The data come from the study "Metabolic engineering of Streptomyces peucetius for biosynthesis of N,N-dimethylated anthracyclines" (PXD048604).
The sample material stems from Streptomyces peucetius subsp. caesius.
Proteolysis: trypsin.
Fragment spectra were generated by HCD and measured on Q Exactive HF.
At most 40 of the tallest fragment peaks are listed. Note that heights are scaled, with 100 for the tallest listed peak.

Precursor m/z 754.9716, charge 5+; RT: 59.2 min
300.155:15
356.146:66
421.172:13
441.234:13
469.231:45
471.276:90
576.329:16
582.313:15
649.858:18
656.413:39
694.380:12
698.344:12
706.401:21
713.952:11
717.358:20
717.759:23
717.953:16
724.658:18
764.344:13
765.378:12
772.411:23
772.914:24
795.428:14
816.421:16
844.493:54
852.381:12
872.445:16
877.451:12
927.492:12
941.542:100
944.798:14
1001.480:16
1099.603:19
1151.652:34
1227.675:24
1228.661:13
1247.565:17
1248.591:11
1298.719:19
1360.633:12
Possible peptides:
1. TSPEELIAAAHSSC(cam)FNMAFSHALAGAGTPPTRLETK, low, 60%
Observed mass: 3769.822 Da
Explained peaks: 844.49 (y7); 941.54 (y8); 471.28 (y8²⁺); 1099.60 (y10); 1227.68 (y12); 1298.72 (y13); 649.86 (y13²⁺); 706.40 (y14²⁺); 927.49 (y18²⁺); 717.36 (y34⁵⁺); 356.15 (int PEE); 469.23 (int PEEL); 582.31 (int PEELI)